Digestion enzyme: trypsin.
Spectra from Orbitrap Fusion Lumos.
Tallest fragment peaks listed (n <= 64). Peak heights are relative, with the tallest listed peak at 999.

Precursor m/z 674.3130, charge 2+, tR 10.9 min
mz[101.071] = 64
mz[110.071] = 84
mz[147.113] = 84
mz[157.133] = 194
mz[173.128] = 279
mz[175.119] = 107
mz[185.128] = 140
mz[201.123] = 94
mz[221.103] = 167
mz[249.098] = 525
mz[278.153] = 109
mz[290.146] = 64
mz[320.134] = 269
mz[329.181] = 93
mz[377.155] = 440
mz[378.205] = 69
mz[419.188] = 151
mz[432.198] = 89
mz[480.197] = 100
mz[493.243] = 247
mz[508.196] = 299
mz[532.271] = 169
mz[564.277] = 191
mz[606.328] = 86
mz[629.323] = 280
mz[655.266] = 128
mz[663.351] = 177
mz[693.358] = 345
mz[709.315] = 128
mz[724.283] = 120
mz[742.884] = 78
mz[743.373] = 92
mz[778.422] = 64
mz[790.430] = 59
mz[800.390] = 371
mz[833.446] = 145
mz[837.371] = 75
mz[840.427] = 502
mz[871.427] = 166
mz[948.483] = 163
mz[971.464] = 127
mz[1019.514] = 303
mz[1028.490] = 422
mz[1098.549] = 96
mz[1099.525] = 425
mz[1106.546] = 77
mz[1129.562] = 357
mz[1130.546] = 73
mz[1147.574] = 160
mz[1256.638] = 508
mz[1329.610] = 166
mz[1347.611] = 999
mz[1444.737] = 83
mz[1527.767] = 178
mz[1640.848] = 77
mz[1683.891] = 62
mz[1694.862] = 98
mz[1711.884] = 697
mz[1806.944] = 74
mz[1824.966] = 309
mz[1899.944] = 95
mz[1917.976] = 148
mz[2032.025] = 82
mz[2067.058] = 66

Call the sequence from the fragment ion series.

The precursor has m/z 674.3130 and charge 2+, which gives a neutral mass of 1346.611 Da.

y series | from C-terminus | start H2O + H+ (19.018):
y1 147.113: +128.095 = K
y2 278.153: +131.040 = M
y4 493.243: +215.090 = maybe N + T, or Q + S; order not shown
y5 606.328: +113.085 = L/I
y6 693.358: +87.030 = S
y7 840.427: +147.069 = F
y8 971.464: +131.037 = M
y9 1028.490: +57.026 = G
y10 1099.525: +71.035 = A
From the final y ion to the full peptide (MH+): 248.09 = maybe M(+15.99) + T; order not shown

Reading the b ions from the N-terminus, with a proton (1.007) as the start:
b2 249.098: +248.091 = maybe M(+15.99) + T; order not shown
b3 320.134: +71.036 = A
b4 377.155: +57.021 = G
b5 508.196: +131.041 = M
b6 655.266: +147.070 = F

That gives [248.091]AGMFSL[215.090]MK; these steps do not settle the rest. L is written for L/I.

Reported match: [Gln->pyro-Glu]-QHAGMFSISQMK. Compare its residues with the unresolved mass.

The gap of 248.091 is [Gln->pyro-Glu]-QH, calculated 248.091.
The gap of 215.090 is SQ, calculated 215.091.
The whole peptide comes to 1346.611 Da, against 1346.611 measured.

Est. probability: 99%
Ions assigned: 101.07 is Imm-Q; 110.07 is Imm-H; 147.11 is y1; 221.10 is a2; 249.10 is b2; 278.15 is y2; 320.13 is b3; 329.18 is ISQ internal; 377.16 is b4; 419.19 is b8-H2O^2; 493.24 is y4; 508.20 is b5; 606.33 is y5; 655.27 is b6; 693.36 is y6; 724.28 is b7-H2O; 837.37 is b8-H2O; 840.43 is y7; 971.46 is y8; 1028.49 is y9; 1099.53 is y10; 1347.61 is p
Probable second peptide in the scan: LASALAHNPNSGLHTINLAGNPLEDR (4+), giving 175.12 is y1; 185.13 is b2; 290.15 is y2; 532.27 is y4; 629.32 is y5; 778.42 is b8; 800.39 is y7; 871.43 is y8; 1098.55 is y10; 1711.88 is b17; 1824.97 is b18; 1917.98 is y18; 2032.03 is y19; 2067.06 is b21